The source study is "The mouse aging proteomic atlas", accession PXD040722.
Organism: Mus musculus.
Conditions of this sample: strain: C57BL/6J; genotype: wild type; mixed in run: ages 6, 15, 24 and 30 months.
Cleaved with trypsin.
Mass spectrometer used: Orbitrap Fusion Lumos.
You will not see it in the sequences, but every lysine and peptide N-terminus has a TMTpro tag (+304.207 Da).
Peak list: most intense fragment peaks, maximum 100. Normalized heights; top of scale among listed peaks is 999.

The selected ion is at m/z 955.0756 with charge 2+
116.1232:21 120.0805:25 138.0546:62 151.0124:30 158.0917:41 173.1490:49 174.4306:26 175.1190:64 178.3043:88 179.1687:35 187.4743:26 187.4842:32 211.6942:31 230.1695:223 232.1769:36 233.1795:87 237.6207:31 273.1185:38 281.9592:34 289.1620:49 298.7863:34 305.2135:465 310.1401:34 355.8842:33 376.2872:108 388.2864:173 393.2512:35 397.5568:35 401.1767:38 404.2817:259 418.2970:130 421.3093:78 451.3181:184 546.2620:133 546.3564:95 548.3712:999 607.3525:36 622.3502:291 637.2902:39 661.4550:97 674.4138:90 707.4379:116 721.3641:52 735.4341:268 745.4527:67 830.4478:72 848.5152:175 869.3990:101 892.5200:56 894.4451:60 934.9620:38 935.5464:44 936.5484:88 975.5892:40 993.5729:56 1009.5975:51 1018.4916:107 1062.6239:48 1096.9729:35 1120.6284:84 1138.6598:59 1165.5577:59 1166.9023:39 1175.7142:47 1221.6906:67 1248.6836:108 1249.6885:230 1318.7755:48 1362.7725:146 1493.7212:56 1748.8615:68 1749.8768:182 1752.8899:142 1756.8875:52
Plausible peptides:
1. VW[+31.9898]IISGQQLPK: fairly high, 90%
Formula: C76[13C]14H147N17[15N]4O23 | Calculated mass: 1908.1330 Da | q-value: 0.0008 | Measured neutral mass: 1908.137 Da | Stretches of unproven order: G6-Q7
Assigned peaks:
y2: 548.3712
intact tag: 305.2135
b2: 622.3502
b3: 735.4341
b1: 404.2817
y1: 451.3181
b4: 848.5152
a3: 707.4379
b8: 1248.6836
a1: 376.2872
y3: 661.4550
b7: 1120.6284
b5: 935.5464
int. SGQ: 273.1185
int. SGQQ: 401.1767